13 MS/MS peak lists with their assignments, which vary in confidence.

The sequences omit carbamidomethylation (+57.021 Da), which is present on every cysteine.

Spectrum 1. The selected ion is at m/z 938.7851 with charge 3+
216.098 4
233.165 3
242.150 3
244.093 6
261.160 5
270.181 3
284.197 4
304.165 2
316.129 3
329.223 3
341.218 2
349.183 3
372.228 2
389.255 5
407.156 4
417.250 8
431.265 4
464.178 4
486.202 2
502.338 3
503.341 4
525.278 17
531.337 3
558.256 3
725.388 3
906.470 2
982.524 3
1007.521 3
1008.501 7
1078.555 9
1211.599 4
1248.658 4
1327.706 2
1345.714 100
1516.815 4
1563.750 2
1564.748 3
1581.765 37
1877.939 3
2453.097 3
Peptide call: NEYGVWELEIPCLDNGSLSIPHGSK, 90%
Calculated monoisotopic mass: 2813.3330 Da | Precursor mass error: +0.2 ppm | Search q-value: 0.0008
Ions assigned:
1581.77	y_15
525.28	y_5
1078.56	y_11-H2O
244.09	b_2
464.18	b_4
1211.60	y_12
216.10	a_2
407.16	b_3
558.26	internal WELE
982.52	y_10
725.39	y_7
1564.75	y_15-NH3
1563.75	y_15-H2O
486.20	internal PCLD

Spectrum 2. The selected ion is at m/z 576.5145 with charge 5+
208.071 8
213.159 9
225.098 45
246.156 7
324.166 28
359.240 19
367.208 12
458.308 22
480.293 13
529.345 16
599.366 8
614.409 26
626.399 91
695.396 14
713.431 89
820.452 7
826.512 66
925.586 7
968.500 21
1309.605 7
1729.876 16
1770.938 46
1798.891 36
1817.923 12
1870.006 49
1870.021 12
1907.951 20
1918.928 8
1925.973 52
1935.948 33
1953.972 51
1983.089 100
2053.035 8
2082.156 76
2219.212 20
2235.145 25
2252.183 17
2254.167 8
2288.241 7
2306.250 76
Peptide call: KTHIFTGNTDQHHIVSHVISPAVIAR, 90%
Calculated monoisotopic mass: 2877.5362 Da | Precursor mass error: -0.0 ppm | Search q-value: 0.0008
Ions assigned:
626.40	y_6
713.43	y_7
826.51	y_8
1925.97	a_17
1953.97	b_17
225.10	internal SH
1798.89	b_16-H2O
1935.95	b_17-H2O
324.17	internal VSH
2235.15	b_20-H2O
458.31	y_4
359.24	y_3
2252.18	y_21
529.35	y_5
1729.88	b_15
480.29	b_4
367.21	b_3
213.16	internal IV
2053.04	b_18
246.16	y_2
925.59	y_9

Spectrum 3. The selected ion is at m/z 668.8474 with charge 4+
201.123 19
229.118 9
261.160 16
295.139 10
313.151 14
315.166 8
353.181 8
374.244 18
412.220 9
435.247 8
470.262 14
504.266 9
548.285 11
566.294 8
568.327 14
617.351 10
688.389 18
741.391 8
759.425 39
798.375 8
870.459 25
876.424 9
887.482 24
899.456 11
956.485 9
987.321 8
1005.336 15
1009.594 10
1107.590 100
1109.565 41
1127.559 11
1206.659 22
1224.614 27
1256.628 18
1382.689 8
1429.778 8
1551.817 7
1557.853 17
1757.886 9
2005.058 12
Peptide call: DKNLYQNIINSIFPTIHGNDEVK, 60%
Ions assigned:
1109.57	y_10
1256.63	y_11
876.42	b_7
798.38	y_7

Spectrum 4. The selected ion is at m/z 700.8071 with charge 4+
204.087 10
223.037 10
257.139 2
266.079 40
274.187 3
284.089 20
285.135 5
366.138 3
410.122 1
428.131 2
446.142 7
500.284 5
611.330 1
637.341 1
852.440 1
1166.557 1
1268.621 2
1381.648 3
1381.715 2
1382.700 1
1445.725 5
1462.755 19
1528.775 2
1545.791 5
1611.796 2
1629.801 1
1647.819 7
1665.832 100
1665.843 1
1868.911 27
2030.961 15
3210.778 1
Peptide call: SCMSYMSCAGSRYSHLRESFLDR, 60%
Ions assigned:
1647.82	y_13-H2O
1665.84	y_13
637.34	y_5

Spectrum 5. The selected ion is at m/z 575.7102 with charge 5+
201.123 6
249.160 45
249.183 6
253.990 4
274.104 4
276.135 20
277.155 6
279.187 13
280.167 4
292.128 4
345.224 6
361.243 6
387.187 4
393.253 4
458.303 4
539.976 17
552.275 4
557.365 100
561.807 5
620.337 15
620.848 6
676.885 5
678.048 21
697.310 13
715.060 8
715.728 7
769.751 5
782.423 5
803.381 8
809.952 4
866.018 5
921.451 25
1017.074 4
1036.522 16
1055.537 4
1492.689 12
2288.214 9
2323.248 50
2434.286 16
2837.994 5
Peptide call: YIFQYQSDVIHKIPNEANKQIGLR, 90%
Calculated monoisotopic mass: 2873.5188 Da | Precursor mass error: -1.5 ppm | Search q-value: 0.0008
Ions assigned:
2323.25	y_20
249.16	a_2
678.05	y_18 3+
539.98	y_14 3+
2434.29	y_21-NH3
620.34	y_11 2+
277.16	b_2
345.22	y_3
676.89	y_12 2+
866.02	y_15 2+
458.30	y_4
552.28	b_4

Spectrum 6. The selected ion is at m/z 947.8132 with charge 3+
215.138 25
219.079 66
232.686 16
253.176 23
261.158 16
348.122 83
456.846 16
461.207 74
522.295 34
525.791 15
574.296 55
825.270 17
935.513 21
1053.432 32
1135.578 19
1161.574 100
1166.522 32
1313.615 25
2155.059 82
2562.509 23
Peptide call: SMEIILFVIKEFDDPENAVEFLDK, 90%
Calculated monoisotopic mass: 2840.4194 Da | Precursor mass error: -0.6 ppm | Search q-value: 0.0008
Ions assigned:
1161.57	y_10
348.12	b_3
2155.06	y_18
461.21	b_4
219.08	b_2
574.30	b_5
522.30	y_4
261.16	internal LF

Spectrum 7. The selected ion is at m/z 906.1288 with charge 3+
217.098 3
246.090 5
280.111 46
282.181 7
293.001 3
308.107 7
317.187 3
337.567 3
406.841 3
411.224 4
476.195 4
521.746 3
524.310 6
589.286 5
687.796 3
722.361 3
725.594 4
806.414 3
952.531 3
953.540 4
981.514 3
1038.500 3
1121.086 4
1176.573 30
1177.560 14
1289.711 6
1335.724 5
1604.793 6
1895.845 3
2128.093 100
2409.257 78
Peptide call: CFPALPAELLSEIVPNKEDMTVSR, 60%
Ions assigned:
2128.09	y_19
2409.26	y_22
280.11	a_2
1176.57	y_10
308.11	b_2
282.18	internal PAL
1604.79	y_14
524.31	internal PAELL
589.29	b_5
476.20	b_4
1121.09	y_20 2+
411.22	internal LPAE

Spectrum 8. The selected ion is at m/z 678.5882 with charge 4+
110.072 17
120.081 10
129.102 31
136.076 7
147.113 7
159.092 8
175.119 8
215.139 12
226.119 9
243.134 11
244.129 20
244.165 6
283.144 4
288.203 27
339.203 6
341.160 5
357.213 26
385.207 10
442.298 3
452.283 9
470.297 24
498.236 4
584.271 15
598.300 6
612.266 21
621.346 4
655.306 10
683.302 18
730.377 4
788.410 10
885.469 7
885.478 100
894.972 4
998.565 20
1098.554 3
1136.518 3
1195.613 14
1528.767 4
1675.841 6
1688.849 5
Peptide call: RCGTHAPGWIVGSHPSLCYSLVTR, 90%
Calculated monoisotopic mass: 2710.3220 Da | Precursor mass error: +0.6 ppm | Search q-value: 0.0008
Ions assigned:
357.21	internal IVGS
612.27	b_5
244.13	internal VGS
683.30	b_6
110.07	imm(H)
584.27	a_5
1195.61	y_10
655.31	a_6
788.41	y_14 2+
226.12	internal APG
159.09	imm(W)
175.12	y_1
136.08	imm(Y)
598.30	y_10 2+
341.16	internal PGW
1688.85	y_15
1098.55	y_9

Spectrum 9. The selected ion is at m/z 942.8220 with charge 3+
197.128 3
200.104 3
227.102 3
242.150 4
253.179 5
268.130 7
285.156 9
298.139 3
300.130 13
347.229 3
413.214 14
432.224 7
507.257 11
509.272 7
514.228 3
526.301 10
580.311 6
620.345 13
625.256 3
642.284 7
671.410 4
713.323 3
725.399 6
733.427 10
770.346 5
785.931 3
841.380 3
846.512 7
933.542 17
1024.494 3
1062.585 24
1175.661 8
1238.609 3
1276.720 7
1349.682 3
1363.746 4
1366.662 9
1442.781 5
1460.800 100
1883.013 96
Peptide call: NGQLLAQGQEQAQPSTLESLLLCTVK, 90%
Calculated monoisotopic mass: 2825.4593 Da | Precursor mass error: -5.4 ppm | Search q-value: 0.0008
Ions assigned:
1460.80	y_13
1062.59	y_9
933.54	y_8
413.21	b_4
300.13	b_3
620.35	y_5
507.26	y_4
526.30	b_5
733.43	y_6
1366.66	b_13
1175.66	y_10
1276.72	y_11
846.51	y_7
509.27	b_5-NH3
725.40	b_7
580.31	b_6-NH3
1442.78	y_13-H2O
242.15	internal QL
1363.75	y_12
1238.61	b_12
347.23	y_3
200.10	internal AQ
785.93	y_14-H2O 2+

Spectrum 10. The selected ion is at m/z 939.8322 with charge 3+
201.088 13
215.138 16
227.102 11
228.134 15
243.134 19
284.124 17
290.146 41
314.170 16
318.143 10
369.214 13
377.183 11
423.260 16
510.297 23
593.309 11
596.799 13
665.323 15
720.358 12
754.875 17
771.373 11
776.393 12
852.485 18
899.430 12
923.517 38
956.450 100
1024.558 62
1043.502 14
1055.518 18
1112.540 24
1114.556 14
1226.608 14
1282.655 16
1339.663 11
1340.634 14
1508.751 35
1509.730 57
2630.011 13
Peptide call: EAILNGADPDTIEVLEITATQLSYLK, 90%
Calculated monoisotopic mass: 2816.4695 Da | Precursor mass error: +1.9 ppm | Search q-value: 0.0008
Ions assigned:
1024.56	y_9
923.52	y_8
510.30	y_4
852.49	y_7
284.12	internal ADP
423.26	y_3
314.17	b_3
201.09	b_2
1339.66	b_13

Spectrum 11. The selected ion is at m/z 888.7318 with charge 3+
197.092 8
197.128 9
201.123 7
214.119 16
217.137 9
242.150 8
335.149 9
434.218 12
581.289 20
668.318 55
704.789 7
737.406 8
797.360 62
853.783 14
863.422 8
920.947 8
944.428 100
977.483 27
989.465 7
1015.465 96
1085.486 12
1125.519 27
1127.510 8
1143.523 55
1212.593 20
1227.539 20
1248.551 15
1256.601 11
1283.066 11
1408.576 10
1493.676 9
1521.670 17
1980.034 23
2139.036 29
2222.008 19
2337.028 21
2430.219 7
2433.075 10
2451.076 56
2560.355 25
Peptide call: VNNDDELREYCIQAFESFVCR, 99%
Calculated monoisotopic mass: 2663.1744 Da | Precursor mass error: -0.3 ppm | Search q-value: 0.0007
Ions assigned:
944.43	y_7
1015.47	y_8
797.36	y_6
2451.08	y_19
1143.52	y_9
668.32	y_5
1125.52	y_9-H2O
2337.03	y_18
581.29	y_4
2222.01	y_17
1521.67	b_12
214.12	b_2
1248.55	b_10
434.22	y_3
1085.49	b_9
1283.07	y_20 2+
1256.60	y_10
2433.08	y_19-H2O
1408.58	b_11
335.15	y_2
1493.68	a_12
242.15	internal IQ
197.09	b_2-NH3
989.47	y_15 2+
704.79	b_11 2+

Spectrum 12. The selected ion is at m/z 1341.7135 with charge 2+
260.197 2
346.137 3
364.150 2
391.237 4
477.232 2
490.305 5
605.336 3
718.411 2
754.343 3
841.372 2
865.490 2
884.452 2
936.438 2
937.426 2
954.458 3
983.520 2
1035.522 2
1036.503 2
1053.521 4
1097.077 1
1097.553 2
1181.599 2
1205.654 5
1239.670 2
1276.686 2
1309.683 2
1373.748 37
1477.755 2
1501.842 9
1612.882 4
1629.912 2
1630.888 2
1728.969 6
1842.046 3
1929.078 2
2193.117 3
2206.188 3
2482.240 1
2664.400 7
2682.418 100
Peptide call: FSEINYSLVQKPAPTAAFLDVMIK, 99%
Calculated monoisotopic mass: 2681.4139 Da | Precursor mass error: -0.5 ppm | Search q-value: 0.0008
Ions assigned:
2682.42	precursor
1373.75	y_13
1501.84	y_14
1728.97	y_16
490.31	y_4
1205.65	y_11
1053.52	b_9
1612.88	y_15-NH3
391.24	y_3
754.34	b_6
954.46	b_8
1842.05	y_17
346.14	b_3-H2O
2193.12	b_20
605.34	y_5
2206.19	y_20
936.44	b_8-H2O
841.37	b_7
1035.52	b_9-H2O
1629.91	y_15
477.23	b_4
364.15	b_3
1276.69	y_12
937.43	b_8-NH3
1477.76	b_13
865.49	y_7
260.20	y_2
718.41	y_6
1309.68	b_11
1036.50	b_9-NH3
1929.08	y_18
1181.60	b_10
1097.08	b_20 2+

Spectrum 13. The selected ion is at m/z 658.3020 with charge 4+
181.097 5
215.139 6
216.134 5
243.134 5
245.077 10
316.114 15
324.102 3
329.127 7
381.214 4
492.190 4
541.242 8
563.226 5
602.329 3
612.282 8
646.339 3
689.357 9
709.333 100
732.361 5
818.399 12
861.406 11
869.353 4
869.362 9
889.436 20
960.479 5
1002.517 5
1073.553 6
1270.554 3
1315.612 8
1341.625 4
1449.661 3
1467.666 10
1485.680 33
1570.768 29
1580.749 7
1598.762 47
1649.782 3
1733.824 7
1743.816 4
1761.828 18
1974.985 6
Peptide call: SKLESTTVNDHESGIYCPACYAK, 90%
Calculated monoisotopic mass: 2629.1789 Da | Precursor mass error: +0.0 ppm | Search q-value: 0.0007
Ions assigned:
709.33	y_6
1598.76	b_15
1485.68	b_14
1570.77	a_15
1761.83	b_16
1467.67	b_14-H2O
869.36	y_7
612.28	y_5
541.24	y_4
1580.75	b_15-H2O
329.13	internal CPA
1733.82	a_16
215.14	internal LE-CO
243.13	internal LE
563.23	internal PACYA
216.13	b_2
1341.63	b_12
1743.82	b_16-H2O
492.19	internal YCPA
381.21	y_3
646.34	b_6
324.10	internal YC

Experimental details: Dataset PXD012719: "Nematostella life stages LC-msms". Sampled organism(s): Nematostella vectensis. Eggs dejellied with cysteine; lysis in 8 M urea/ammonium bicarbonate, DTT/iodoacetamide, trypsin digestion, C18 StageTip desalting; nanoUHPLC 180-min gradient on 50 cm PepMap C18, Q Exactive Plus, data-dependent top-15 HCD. Digestion: trypsin. Fragment peaks have been charge-reduced to 1+ wherever their charge could be determined.